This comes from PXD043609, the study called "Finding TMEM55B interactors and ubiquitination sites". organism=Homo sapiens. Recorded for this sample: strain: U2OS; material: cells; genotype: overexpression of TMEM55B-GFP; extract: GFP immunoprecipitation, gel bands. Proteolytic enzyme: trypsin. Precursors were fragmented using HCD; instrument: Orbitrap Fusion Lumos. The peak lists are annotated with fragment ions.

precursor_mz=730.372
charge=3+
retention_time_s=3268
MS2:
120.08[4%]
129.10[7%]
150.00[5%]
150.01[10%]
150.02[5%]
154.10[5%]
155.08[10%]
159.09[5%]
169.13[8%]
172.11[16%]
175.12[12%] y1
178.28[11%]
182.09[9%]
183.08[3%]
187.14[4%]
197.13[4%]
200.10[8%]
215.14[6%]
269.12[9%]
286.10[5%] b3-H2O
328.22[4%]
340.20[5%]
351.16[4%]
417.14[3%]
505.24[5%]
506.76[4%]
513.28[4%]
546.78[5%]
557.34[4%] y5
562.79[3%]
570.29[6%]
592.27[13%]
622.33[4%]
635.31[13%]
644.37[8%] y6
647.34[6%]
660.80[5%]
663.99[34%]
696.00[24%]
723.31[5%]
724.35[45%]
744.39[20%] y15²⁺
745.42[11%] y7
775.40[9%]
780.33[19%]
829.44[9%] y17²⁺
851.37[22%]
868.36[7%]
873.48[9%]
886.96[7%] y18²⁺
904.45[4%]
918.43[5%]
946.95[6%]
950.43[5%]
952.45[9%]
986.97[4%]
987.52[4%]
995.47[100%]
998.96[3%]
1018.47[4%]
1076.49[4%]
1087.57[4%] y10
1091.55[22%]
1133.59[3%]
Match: ESSLDGLGGTGKDNLTSATLPR
Confidence in the match: highly likely, 90%
Other contenders: nothing close
Molecular formula: C90H153N27O36; Calculated mass: 2188.0972 Da; Backbone bonds with an ion: 8 of 21; From protein: RelA-associated inhibitor (PPP1R13L, Q8WUF5); Protein positions: 290-311; Observed mass: 2188.094 Da